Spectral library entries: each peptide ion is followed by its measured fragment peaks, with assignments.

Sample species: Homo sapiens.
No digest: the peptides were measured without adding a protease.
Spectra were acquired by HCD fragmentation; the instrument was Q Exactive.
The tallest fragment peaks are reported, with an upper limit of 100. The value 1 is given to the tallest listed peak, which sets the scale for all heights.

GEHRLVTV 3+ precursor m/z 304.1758
69.071   0.05;
70.066   0.14;
72.081   0.78 "Imm-V";
74.061   0.10 "Imm-T";
81.070   0.05;
84.045   0.06 "Imm-E-H2O";
84.081   0.12;
85.065   0.02;
86.061   0.05;
86.097   0.56 "Imm-L/I";
95.086   0.03;
102.055   0.05 "Imm-E";
102.092   0.27;
104.071   0.19;
110.072   0.14 "Imm-H";
111.117   0.09;
112.087   0.03 "Imm-R-NH3";
114.055   0.02;
116.107   0.11;
118.087   0.08 "y1+";
120.081   0.04;
122.081   0.24;
123.080   0.02;
123.117   0.30;
127.076   0.05;
129.102   0.07;
132.066   0.06;
132.102   0.11;
134.081   0.02;
135.080   0.04;
141.066   0.02;
141.091   0.07;
145.049   0.02;
155.604   0.02;
159.076   0.03 "a2+";
162.076   0.04;
164.117   0.03;
171.122   0.02;
183.101   0.24;
183.136   0.03;
184.133   0.48;
187.071   0.02 "b2+";
188.128   0.03;
193.138   0.12;
197.142   0.02;
199.169   0.03;
202.107   0.15;
222.134   0.03;
227.138   0.02;
237.835   0.02;
240.619   0.03 "b4++";
245.151   0.05;
250.847   1.00;
264.668   0.09;
264.820   0.03;
267.108   0.02;
269.163   0.02;
283.164   0.05;
284.186   0.10;
286.162   0.03;
286.201   0.02;
287.160   0.06;
293.191   0.10;
295.183   0.03;
297.161   0.08 "b5++";
302.196   0.44;
317.191   0.07;
318.507   0.05;
319.173   0.06;
324.849   0.02;
326.674   0.02;
327.227   0.11;
329.154   0.03;
332.698   0.12;
345.239   0.06;
346.695   0.11 "b6++";
352.528   0.05;
354.247   0.02;
355.856   0.04;
361.860   0.06;
370.221   0.03;
376.208   0.04;
388.214   0.06 "b7-H2O++";
390.209   0.04;
397.218   0.04 "b7++";
424.308   0.02;
425.745   0.02;
434.780   0.10;
439.747   0.02;
445.254   0.04;
475.284   0.03;
477.255   0.02;
480.229   0.04 "b4+";
484.324   0.03;
488.297   0.06;
489.281   0.04;
585.376   0.04;
593.314   0.05 "b5+";
685.389   0.03;
692.382   0.02 "b6+"
Posterior probability: 90%

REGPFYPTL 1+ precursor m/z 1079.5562
75.045   0.01;
75.149   0.01;
84.081   0.08;
86.097   0.09 "Imm-L/I";
104.071   0.03;
107.387   0.01;
118.052   0.03;
118.061   0.03;
119.937   0.03;
119.943   0.36;
119.953   0.53;
120.054   0.11;
120.064   0.17;
120.081   0.04 "Imm-F";
122.081   0.03;
129.092   0.03;
129.103   0.06;
131.071   0.03;
136.076   0.03 "Imm-Y";
147.102   0.15;
149.081   0.01;
201.124   0.01;
229.119   0.03;
240.135   0.03;
242.150   0.03;
243.133   0.04;
269.124   0.05;
269.885   0.06;
286.151   0.12 "b2+";
302.149   0.06 "internal-GPF";
312.191   0.02 "y3-H2O+";
316.187   0.03;
330.201   0.06 "y3+";
343.171   0.05 "b3+";
380.194   0.03;
385.256   0.24;
387.235   0.01;
405.214   0.02;
413.181   0.03;
415.233   0.07;
444.210   0.03;
449.221   0.01;
489.237   0.02;
490.239   0.03;
493.271   0.05 "y4+";
498.337   0.05;
544.277   0.14;
557.292   0.04;
559.295   0.05 "a5+";
562.300   0.04;
570.275   0.02 "b5-NH3+";
587.295   0.06 "b5+";
597.291   0.03;
613.367   0.03;
615.301   0.03;
656.355   0.03;
659.305   0.08;
671.337   0.01;
672.359   0.03;
676.329   0.53;
688.339   0.01;
691.339   0.05;
705.333   0.08;
706.355   0.12;
707.345   0.03;
708.334   0.03;
722.373   0.06;
733.328   0.10 "b6-NH3+";
750.355   0.10 "b6+";
791.441   0.03;
794.406   0.02 "y7+";
801.418   0.03;
806.370   0.03;
819.441   0.16;
823.396   0.21;
862.373   0.01;
863.350   0.02;
920.473   0.04;
923.451   0.01 "y8+";
930.451   0.03 "b8-H2O+";
933.476   0.03;
948.476   0.24;
949.448   0.09;
957.570   0.02;
962.444   0.01;
966.467   0.46;
978.514   0.03;
1015.554   0.03;
1018.507   0.01;
1020.510   0.03;
1035.524   0.15;
1037.544   0.04;
1044.523   0.04;
1047.553   0.12;
1060.554   0.01;
1061.538   0.11 "p-H2O+";
1062.527   1.00 "p-NH3+";
1104.607   0.02;
1109.555   0.01;
1110.602   0.03
Posterior probability: 99%